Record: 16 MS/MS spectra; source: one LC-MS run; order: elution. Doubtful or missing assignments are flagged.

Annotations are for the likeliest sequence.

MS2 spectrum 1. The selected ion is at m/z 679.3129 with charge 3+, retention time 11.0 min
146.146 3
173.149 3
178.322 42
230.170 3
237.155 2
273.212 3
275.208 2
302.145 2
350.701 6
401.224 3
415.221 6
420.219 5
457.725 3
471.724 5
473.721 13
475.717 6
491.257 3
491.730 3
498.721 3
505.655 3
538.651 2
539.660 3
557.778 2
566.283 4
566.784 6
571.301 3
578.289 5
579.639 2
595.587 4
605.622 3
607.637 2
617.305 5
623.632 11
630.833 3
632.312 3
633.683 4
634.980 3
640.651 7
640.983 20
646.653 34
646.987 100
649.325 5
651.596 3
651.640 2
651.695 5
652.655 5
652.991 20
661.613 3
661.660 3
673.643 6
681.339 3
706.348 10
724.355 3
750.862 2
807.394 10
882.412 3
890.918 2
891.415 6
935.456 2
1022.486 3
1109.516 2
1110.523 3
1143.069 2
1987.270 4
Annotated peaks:
y4 420.22
y5 491.26
y6 578.29
y7 649.33
y8 706.35
y9 807.39
y10 935.46
y11 1022.49
y12 1109.52
b2^2+ 237.16
y3-17 302.15
b5-98^2+ 350.70
b6-98^2+ 415.22
b7-18^2+ 498.72
b9-98^2+ 566.28
b13-98^2+ 724.36
precursor-98^3+ 646.65
precursor-17^3+ 673.64
intact tag 230.17
b9-98^2+ iso1 566.78
y12 iso1 1110.52
Proposed sequence: (+229.16)-SRTGS(+79.97)ESSQTGASATSGR
Estimated probability: 70%
Lower-ranked matches: (+229.16)-SRT(+79.97)GSESSQTGASATSGR (confidence 15%); (+229.16)-S(+79.97)RTGSESSQTGASATSGR (confidence 15%)
Localization is not certain.
Taxon: Mus musculus

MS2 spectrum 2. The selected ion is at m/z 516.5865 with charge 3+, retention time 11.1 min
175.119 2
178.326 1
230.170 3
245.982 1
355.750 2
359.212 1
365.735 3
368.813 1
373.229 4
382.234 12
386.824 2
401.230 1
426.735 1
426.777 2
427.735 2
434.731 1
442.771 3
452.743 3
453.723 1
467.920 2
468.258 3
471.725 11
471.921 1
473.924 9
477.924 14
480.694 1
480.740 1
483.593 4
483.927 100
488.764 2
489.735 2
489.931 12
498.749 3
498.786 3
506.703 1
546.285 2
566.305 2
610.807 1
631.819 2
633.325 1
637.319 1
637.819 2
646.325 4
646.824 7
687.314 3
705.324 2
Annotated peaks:
y1 175.12
b1 359.21
b5 705.32
b9^2+ 687.31
y5-98^2+ 373.23
y9-98^2+ 546.29
b7-98^2+ 566.31
precursor-98^3+ 483.93
intact tag 230.17
Proposed sequence: (+229.16)-ESSGDS(+79.97)K(+229.16)GSR
Estimated probability: 40%
Lower-ranked matches: (+229.16)-ES(+79.97)SGDSK(+229.16)GSR (confidence 25%); (+229.16)-ESS(+79.97)GDSK(+229.16)GSR (confidence 20%); (+229.16)-ESSGDSK(+229.16)GS(+79.97)R (confidence 5%)
Localization is not certain.
Taxon: Mus musculus

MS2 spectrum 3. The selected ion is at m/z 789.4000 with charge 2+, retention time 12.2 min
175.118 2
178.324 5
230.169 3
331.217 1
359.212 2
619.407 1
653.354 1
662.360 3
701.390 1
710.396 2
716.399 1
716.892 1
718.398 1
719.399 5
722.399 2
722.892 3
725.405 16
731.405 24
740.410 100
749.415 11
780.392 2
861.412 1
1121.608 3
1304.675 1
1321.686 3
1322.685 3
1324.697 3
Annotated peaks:
y1 175.12
y3 619.41
b1 359.21
y9-98 1121.61
b7-98 861.41
b9-98^2+ 653.35
a1 331.22
precursor-98^2+ 740.41
precursor-18^2+ 780.39
intact tag 230.17
Proposed sequence: (+229.16)-ES(+79.97)SATSSSK(+229.16)R
Estimated probability: 25%
Lower-ranked matches: (+229.16)-ESS(+79.97)ATSSSK(+229.16)R (confidence 20%); (+229.16)-ESSATSS(+79.97)SK(+229.16)R (confidence 15%); (+229.16)-ESSATS(+79.97)SSK(+229.16)R (confidence 15%)
Localization is not certain.

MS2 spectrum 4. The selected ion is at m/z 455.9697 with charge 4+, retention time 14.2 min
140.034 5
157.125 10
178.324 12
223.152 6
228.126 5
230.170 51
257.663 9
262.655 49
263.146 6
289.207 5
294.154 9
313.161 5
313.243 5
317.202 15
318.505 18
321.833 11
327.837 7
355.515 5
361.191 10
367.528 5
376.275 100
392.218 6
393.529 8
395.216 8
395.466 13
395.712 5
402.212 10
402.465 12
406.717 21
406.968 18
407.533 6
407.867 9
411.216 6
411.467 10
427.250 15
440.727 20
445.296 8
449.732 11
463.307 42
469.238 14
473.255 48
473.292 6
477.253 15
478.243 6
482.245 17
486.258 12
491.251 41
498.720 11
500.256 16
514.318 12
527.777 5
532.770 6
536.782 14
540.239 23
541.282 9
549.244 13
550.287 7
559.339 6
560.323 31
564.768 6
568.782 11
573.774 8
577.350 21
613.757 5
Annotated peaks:
y1 376.28
y2 463.31
y3 577.35
b1 317.20
b7^2+ 498.72
b8^2+ 549.24
y2-18 445.30
y2-18^2+ 223.15
y3-18 559.34
y3-17 560.32
y8-17^2+ 568.78
b3-98 473.26
b6-98^2+ 392.22
b7-98^2+ 449.73
b8-98^2+ 500.26
b8-18^2+ 540.24
b9-98^2+ 573.77
b9-18^2+ 613.76
a1 289.21
intact tag 230.17
Proposed sequence: (+229.16)-SSS(+79.97)PGRDTM(+15.99)NSK(+229.16)
Estimated probability: 75%
Lower-ranked matches: (+229.16)-SS(+79.97)SPGRDTM(+15.99)NSK(+229.16) (confidence 20%)
Localization is not certain.
Taxon: Mus musculus

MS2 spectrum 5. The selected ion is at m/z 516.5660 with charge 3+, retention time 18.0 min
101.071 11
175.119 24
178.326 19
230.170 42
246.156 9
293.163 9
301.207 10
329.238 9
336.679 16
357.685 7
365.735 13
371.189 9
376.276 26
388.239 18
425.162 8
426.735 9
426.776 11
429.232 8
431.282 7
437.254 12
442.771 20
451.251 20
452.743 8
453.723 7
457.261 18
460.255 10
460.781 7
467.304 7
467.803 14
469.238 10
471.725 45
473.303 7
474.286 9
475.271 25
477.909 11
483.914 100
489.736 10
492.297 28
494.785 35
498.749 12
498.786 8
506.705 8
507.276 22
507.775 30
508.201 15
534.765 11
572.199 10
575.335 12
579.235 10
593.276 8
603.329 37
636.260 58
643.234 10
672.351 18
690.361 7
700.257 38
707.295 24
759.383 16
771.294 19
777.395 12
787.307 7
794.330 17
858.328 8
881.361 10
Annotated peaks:
y1 175.12
y3 425.16
y4 572.20
y5 643.23
y6 700.26
y7 771.29
y8 858.33
b1 301.21
b2 388.24
b3 475.27
b4 603.33
b5 690.36
b6 777.40
y4-64 508.20
y5-64 579.24
y6-64 636.26
y7-64 707.30
y8-64 794.33
y9-64 881.36
b3-18 457.26
b5-18 672.35
b6-18 759.38
a4 575.34
imm Q 101.07
intact tag 230.17
Proposed sequence: (+229.16)-ASSQSSAGAM(+15.99)TC(+45.99)R
Estimated probability: 99%
Calculated mass: 1546.6741 Da
Taxon: Mus musculus
Residues the ladder does not order: T11-C12

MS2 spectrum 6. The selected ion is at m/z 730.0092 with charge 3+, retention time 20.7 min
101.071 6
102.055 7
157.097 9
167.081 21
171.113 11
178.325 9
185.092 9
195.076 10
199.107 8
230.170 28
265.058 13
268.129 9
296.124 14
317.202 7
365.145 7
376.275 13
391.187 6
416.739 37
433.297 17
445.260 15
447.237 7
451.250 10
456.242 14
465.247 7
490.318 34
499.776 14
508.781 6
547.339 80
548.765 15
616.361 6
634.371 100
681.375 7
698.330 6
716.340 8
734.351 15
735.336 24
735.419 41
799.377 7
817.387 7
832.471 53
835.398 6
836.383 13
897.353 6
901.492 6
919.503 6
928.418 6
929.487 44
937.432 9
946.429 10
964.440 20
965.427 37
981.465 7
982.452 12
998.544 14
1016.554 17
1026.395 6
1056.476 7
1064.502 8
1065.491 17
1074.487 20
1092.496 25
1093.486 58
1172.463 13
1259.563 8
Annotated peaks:
y1 376.28
y2 433.30
y3 490.32
y4 547.34
y5 634.37
y6 735.42
y7 832.47
y7^2+ 416.74
y9^2+ 548.77
b1 317.20
b2 445.26
b5 734.35
b6 835.40
b7 964.44
b8 1092.50
y5-18 616.36
y8-98 901.49
y8-18 981.47
y8-98^2+ 451.25
y9-98 998.54
y9-98^2+ 499.78
b5-18 716.34
b6-18 817.39
b7-18 946.43
b8-18 1074.49
a8 1064.50
internal PT-28 171.11
internal PT 199.11
internal PS(+79.97) 265.06
imm Q 101.07
imm E 102.06
intact tag 230.17
Proposed sequence: (+229.16)-SQSSDTEQPS(+79.97)PTSGGGK(+229.16)
Estimated probability: 98%
Calculated mass: 2187.0098 Da
Taxon: Mus musculus
Residues the ladder does not order: S3-D5, P9-S10

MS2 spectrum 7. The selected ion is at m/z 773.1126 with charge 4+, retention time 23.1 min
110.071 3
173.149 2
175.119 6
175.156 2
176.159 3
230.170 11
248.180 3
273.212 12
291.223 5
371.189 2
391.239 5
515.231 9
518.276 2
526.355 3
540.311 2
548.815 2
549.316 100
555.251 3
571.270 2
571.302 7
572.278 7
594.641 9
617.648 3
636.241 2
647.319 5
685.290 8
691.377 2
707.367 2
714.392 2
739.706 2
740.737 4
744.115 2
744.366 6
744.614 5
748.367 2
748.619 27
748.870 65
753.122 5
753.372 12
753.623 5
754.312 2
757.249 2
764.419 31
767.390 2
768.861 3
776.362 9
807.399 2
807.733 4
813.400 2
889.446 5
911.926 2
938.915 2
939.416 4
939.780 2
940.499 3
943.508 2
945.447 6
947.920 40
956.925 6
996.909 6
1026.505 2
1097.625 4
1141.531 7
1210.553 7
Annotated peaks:
y1 175.12
y5 572.28
y8 1097.63
y8^2+ 549.32
y11^2+ 707.37
y14^3+ 594.64
b4 518.28
b5 647.32
b6 776.36
b7 889.45
b8 1026.51
b9 1141.53
b9^2+ 571.27
b16^2+ 996.91
y5-17 555.25
y8-18^2+ 540.31
b10-98 1210.55
b16-98^2+ 947.92
a6 748.37
precursor-98^4+ 748.62
precursor-17^4+ 768.86
internal PAK(+229.16) 526.36
internal PRDNSD 685.29
imm H 110.07
intact tag 230.17
precursor-98^4+ iso1 748.87
Proposed sequence: (+229.16)-GGSSEELHDS(+79.97)PRDNSDPAK(+229.16)PGNER
Estimated probability: 90%
Calculated mass: 3088.4253 Da
Taxon: Mus musculus
Residues the ladder does not order: G1-S4, P11-D13, N14-D16, P17-K19, P20-E23

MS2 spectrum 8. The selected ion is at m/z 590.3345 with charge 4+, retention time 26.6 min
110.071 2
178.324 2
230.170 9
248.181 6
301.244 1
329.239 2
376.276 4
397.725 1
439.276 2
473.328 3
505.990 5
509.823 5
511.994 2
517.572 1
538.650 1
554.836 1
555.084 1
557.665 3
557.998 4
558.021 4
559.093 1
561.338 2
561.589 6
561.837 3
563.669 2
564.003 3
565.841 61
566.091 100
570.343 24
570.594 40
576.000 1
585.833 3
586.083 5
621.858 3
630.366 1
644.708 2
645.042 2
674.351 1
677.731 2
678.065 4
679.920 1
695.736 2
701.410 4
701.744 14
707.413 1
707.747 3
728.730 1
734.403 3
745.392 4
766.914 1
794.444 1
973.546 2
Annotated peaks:
y1 376.28
y5^2+ 509.82
y8^3+ 538.65
b1 329.24
b4 630.37
b5 745.39
b8-98^2+ 621.86
a1 301.24
a3 473.33
precursor-98^4+ 565.84
precursor-18^4+ 585.83
precursor-17^4+ 586.08
intact tag 230.17
precursor-98^4+ iso1 566.09
Proposed sequence: (+229.16)-VTAEDK(+229.16)GT(+79.97)GNK(+229.16)NK(+229.16)
Estimated probability: 90%
Calculated mass: 2357.3127 Da
Taxon: Mus musculus
Residues the ladder does not order: T2-E4, K6-T8, G9-N12

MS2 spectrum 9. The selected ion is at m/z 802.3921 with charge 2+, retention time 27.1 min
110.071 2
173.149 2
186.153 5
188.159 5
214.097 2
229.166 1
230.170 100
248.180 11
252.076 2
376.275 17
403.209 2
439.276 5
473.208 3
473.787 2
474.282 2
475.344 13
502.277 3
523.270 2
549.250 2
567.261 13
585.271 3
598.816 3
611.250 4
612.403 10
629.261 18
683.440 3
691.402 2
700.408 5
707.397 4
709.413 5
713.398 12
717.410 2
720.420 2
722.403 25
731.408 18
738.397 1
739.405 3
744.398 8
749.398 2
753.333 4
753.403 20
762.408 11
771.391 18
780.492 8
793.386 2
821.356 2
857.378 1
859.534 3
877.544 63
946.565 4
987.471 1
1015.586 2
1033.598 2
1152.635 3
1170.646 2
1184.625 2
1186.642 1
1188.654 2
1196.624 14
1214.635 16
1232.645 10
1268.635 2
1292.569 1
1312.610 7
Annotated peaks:
y1 376.28
y2 475.34
y3 612.40
y4 683.44
y5 780.49
y6 877.54
y6^2+ 439.28
y7-98 946.57
y7-98^2+ 473.79
y8-98 1033.60
precursor-98^2+ 753.40
precursor-18^2+ 793.39
internal PPAH 403.21
internal PPAHV 502.28
imm H 110.07
intact tag 230.17
Proposed sequence: (+229.16)-Y(+79.97)SS(+79.97)PPAHVK(+229.16)
Estimated probability: 85%
Calculated mass: 1602.7614 Da
Taxon: Mus musculus
Residues the ladder does not order: Y1-S3

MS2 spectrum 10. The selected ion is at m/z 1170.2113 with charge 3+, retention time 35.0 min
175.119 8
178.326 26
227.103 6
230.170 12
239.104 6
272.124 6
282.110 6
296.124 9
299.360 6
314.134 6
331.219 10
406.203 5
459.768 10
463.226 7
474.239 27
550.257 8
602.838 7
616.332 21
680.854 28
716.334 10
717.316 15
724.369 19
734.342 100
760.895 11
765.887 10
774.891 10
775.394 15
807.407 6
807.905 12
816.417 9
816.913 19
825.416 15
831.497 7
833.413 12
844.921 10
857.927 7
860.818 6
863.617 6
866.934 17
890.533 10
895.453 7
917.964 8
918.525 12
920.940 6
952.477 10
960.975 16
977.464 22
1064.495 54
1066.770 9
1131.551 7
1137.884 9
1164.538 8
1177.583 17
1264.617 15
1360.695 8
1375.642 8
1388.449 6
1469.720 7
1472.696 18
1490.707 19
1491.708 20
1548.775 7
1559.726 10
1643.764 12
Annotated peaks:
y1 175.12
y4 406.20
y5 463.23
y6 550.26
y8 734.34
y9 833.41
y11 977.46
y12 1064.50
y13 1177.58
y14 1264.62
y16 1490.71
b2 474.24
b3 831.50
b4 918.53
b4^2+ 459.77
b7^2+ 616.33
b8 1360.70
b8^2+ 680.85
b9^2+ 724.37
b10 1548.78
b10^2+ 774.89
b11^2+ 825.42
y8-18 716.33
y8-17 717.32
y15-18 1375.64
y16-18 1472.70
y17-98 1559.73
b10-18^2+ 765.89
b11-18^2+ 816.42
b12-18^2+ 866.93
b14-98^2+ 960.98
a1 331.22
a4 890.53
precursor-17^3+ 1164.54
internal PE 227.10
internal SPS 272.12
internal PSE-18 296.12
internal PSE 314.13
intact tag 230.17
b10^2+ iso1 775.39
y16 iso1 1491.71
Proposed sequence: (+229.16)-EDK(+229.16)SPSEESTTTTS(+79.97)PESISGSVPSSGSSGR
Estimated probability: 85%
Lower-ranked matches: (+229.16)-EDK(+229.16)SPSEESTTT(+79.97)TSPESISGSVPSSGSSGR (confidence 10%)
Localization is not certain.
Calculated mass: 3507.6143 Da
Taxon: Mus musculus
Residues the ladder does not order: E1-D2, P5-E7, T12-S14, P15-E16, G20-S21, P23-S24, S27-G29

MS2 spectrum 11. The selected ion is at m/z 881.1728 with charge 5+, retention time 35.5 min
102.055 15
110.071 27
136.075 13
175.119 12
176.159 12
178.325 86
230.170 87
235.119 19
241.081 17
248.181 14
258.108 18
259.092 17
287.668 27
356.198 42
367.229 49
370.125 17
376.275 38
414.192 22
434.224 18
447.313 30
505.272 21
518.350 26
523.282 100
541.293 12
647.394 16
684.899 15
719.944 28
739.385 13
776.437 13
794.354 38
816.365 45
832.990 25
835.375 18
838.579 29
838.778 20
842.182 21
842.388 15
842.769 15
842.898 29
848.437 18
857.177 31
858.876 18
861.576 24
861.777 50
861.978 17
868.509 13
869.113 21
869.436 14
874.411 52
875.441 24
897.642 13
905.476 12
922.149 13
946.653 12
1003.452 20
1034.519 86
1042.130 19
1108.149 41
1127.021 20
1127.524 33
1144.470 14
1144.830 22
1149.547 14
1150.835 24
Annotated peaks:
y1 376.28
y2 447.31
y3 518.35
y4 647.39
y5 776.44
y6 905.48
y7 1034.52
y8 1149.55
y12^2+ 842.90
y18^2+ 1127.02
y21^3+ 874.41
y24^3+ 1003.45
b1 367.23
b3-98 523.28
precursor-98^5+ 861.58
imm E 102.06
imm H 110.07
imm Y 136.08
intact tag 230.17
precursor-98^5+ iso1 861.78
precursor-98^5+ iso2 861.98
y18^2+ iso1 1127.52
Proposed sequence: (+229.16)-HSS(+79.97)PHQS(+79.97)EDEEEPRDGPLGEDSERYDEEEEAAK(+229.16)
Estimated probability: 40%
Lower-ranked matches: (+229.16)-HSSPHQS(+79.97)EDEEEPRDGPLGEDS(+79.97)ERYDEEEEAAK(+229.16) (confidence 20%); (+229.16)-HSSPHQS(+79.97)EDEEEPRDGPLGEDSERY(+79.97)DEEEEAAK(+229.16) (confidence 10%); (+229.16)-HS(+79.97)SPHQS(+79.97)EDEEEPRDGPLGEDSERYDEEEEAAK(+229.16) (confidence 10%)
Localization is not certain.

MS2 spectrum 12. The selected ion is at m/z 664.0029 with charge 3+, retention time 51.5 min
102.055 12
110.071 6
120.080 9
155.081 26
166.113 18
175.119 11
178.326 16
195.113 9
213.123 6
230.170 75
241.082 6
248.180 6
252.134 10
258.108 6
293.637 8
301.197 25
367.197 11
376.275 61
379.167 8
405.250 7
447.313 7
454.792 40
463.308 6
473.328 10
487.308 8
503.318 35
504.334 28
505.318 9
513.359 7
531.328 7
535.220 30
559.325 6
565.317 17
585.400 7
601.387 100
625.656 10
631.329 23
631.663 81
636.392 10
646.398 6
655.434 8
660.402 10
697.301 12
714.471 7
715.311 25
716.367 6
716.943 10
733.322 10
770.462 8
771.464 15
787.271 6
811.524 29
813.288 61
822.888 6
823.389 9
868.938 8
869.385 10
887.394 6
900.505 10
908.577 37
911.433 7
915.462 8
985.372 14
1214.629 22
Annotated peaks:
y1 376.28
y2 504.33
y3 601.39
y3^2+ 301.20
y4 714.47
y5 811.52
y6 908.58
y6^2+ 454.79
y7^2+ 503.32
b1 379.17
b7 985.37
y2-17 487.31
b3-98 535.22
b5-98 733.32
b5-18 813.29
b7-98 887.39
internal PG 155.08
internal PP 195.11
internal PGP 252.13
internal PPPL 405.25
internal PGPPPL 559.33
intact tag 230.17
Proposed sequence: (+229.16)-C(+45.99)SS(+79.97)PTPGPPPLPQK(+229.16)
Estimated probability: 85%
Lower-ranked matches: (+229.16)-C(+45.99)S(+79.97)SPTPGPPPLPQK(+229.16) (confidence 15%)
Localization is not certain.
Calculated mass: 1988.9871 Da
Taxon: Mus musculus
Residues the ladder does not order: S2-G7

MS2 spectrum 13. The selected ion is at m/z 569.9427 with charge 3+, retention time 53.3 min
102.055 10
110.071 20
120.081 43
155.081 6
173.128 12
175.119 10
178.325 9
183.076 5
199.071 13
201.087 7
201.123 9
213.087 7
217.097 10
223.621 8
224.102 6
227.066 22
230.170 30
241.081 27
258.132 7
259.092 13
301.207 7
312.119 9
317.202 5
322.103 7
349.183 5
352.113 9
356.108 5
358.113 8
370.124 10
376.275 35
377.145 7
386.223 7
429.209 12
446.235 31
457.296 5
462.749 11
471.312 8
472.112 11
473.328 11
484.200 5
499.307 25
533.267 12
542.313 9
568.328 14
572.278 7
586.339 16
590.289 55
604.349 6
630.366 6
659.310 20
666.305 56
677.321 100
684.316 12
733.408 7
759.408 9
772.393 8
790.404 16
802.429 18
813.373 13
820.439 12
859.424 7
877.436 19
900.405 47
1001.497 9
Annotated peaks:
y1 175.12
y3 349.18
y4 446.24
y4^2+ 223.62
y5 533.27
y6 590.29
y7 677.32
y8 790.40
y9 877.44
b1 317.20
b2 484.20
b4 684.32
y4-17 429.21
y5-18^2+ 258.13
y6-18 572.28
y7-18 659.31
y8-18 772.39
y9-18 859.42
b2-98 386.22
b3-98 499.31
b4-98 586.34
b4-18 666.31
b5-98 733.41
b5-18 813.37
b6-98 820.44
b6-18 900.41
internal LS-28 173.13
internal LS 201.12
imm F 120.08
intact tag 230.17
Proposed sequence: (+229.16)-SS(+79.97)LSFSLSGSPSSR
Estimated probability: 95%
Calculated mass: 1706.8079 Da
Taxon: Mus musculus
Residues the ladder does not order: L3-S4

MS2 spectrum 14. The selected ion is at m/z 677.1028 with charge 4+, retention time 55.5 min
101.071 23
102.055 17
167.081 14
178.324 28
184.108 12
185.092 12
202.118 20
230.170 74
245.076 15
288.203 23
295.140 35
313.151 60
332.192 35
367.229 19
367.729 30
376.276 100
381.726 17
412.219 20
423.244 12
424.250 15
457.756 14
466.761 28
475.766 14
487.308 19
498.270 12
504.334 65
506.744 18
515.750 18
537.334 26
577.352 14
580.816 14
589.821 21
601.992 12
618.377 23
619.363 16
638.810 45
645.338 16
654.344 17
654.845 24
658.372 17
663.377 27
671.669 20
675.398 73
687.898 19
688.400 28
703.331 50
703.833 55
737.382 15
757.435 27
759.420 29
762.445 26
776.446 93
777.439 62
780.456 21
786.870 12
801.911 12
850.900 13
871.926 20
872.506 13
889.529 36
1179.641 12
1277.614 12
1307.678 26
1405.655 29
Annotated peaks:
y1 376.28
y2 504.33
y3 618.38
y4 675.40
y5 776.45
y6 889.53
b1 367.23
b2 424.25
b3 537.33
b10^2+ 638.81
b11 1405.66
b11^2+ 703.33
y2-17 487.31
y4-17 658.37
y5-17 759.42
y6-17 872.51
b5-98 663.38
b5-98^2+ 332.19
b6-98 762.45
b6-98^2+ 381.73
b8-98^2+ 475.77
b8-18^2+ 515.75
b10-98^2+ 589.82
b11-98 1307.68
b11-98^2+ 654.34
internal PS-18 167.08
internal PS 185.09
internal DE 245.08
internal PSQ-18 295.14
internal PSQ 313.15
internal PSQV 412.22
imm Q 101.07
imm E 102.06
intact tag 230.17
b11-98^2+ iso1 654.85
b11^2+ iso1 703.83
Proposed sequence: (+229.16)-HGIGS(+79.97)VTSIDEPSQVITGNQK(+229.16)
Estimated probability: 90%
Lower-ranked matches: (+229.16)-HGIGSVTS(+79.97)IDEPSQVITGNQK(+229.16) (confidence 5%)
Localization is not certain.
Calculated mass: 2704.3839 Da
Taxon: Mus musculus
Residues the ladder does not order: G4-D10, P12-V15

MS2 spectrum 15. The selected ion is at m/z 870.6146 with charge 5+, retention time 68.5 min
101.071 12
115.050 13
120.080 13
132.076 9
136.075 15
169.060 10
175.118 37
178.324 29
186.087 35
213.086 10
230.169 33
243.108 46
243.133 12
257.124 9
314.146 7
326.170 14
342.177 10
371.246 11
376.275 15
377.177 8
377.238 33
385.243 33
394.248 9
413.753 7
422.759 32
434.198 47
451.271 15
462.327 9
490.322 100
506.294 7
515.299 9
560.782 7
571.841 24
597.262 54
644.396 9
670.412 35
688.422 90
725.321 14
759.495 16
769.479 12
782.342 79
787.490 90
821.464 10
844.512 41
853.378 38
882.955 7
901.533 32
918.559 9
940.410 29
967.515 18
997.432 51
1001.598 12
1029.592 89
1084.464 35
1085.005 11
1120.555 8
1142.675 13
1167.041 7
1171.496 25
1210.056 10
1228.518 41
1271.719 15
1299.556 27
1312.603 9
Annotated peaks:
y1 175.12
y3 377.18
y4 434.20
y5 597.26
y6 725.32
y7 782.34
y8 853.38
y9 940.41
y10 997.43
y11 1084.46
y12 1171.50
y13 1228.52
y14 1299.56
b1 377.24
b2 490.32
b4 688.42
b5 787.49
b6 844.51
b7 901.53
b8 1029.59
b9 1142.68
b10 1271.72
y22-98^2+ 1085.01
y24-98^2+ 1210.06
b4-18 670.41
b5-18 769.48
a2 462.33
a5 759.50
a8 1001.60
internal GG 115.05
internal GQ 186.09
internal GGQ 243.11
internal LE 243.13
internal AGQ 257.12
internal AGQG 314.15
internal VGGQ 342.18
imm Q 101.07
imm F 120.08
imm Y 136.08
intact tag 230.17
Proposed sequence: (+229.16)-FLPTVGGQLETAGQGFSYGK(+229.16)GSS(+79.97)GGQAGSSGSAGQYGSDR
Estimated probability: 40%
Lower-ranked matches: (+229.16)-FLPTVGGQLETAGQGFSYGK(+229.16)GS(+79.97)SGGQAGSSGSAGQYGSDR (confidence 40%); (+229.16)-FLPTVGGQLETAGQGFS(+79.97)YGK(+229.16)GSSGGQAGSSGSAGQYGSDR (confidence 15%)
Localization is not certain.
Taxon: Mus musculus

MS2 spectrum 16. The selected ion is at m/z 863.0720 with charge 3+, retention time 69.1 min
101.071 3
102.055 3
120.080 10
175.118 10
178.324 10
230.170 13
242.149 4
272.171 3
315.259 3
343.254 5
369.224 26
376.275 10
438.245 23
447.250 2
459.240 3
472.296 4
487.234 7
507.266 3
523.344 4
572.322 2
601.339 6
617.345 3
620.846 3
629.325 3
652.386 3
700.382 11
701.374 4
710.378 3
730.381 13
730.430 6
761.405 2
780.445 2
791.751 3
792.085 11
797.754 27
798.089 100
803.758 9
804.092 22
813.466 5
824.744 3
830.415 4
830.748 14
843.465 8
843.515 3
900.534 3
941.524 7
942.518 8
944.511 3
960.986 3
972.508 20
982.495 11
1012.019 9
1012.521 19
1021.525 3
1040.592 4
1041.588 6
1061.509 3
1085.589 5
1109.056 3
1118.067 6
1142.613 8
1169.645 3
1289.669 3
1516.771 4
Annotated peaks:
y1 175.12
y2 272.17
y3 369.22
y8^2+ 487.23
b1 343.25
b2 472.30
b3 601.34
b4 730.38
b5 843.47
b6 972.51
b7 1085.59
b8 1142.61
b9 1289.67
y4-98 438.25
b12-98 1516.77
a1 315.26
a6 944.51
precursor-98^3+ 830.42
imm E 102.06
imm F 120.08
intact tag 230.17
Proposed sequence: (+229.16)-LEEELELGFSAS(+79.97)PPSRS(+79.97)PPR
Estimated probability: 65%
Lower-ranked matches: (+229.16)-LEEELELGFSAS(+79.97)PPS(+79.97)RSPPR (confidence 25%); (+229.16)-LEEELELGFS(+79.97)ASPPSRS(+79.97)PPR (confidence 10%)
Localization is not certain.
Taxon: Mus musculus

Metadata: Species of origin: Mus musculus. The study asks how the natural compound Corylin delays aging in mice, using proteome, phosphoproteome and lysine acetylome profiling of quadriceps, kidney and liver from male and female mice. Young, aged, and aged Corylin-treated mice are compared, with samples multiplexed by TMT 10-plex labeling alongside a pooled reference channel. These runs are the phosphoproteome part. Sample conditions: strain: C57BL/6J; material: quadriceps muscle; extract: TiO2 phosphopeptide enrichment (acetyl-lysine flow-through); sex: female; mixed groups: young, aged, aged + Corylin, pooled reference. The proteins had been digested by trypsin. For these measurements the instrument was Orbitrap Fusion Lumos.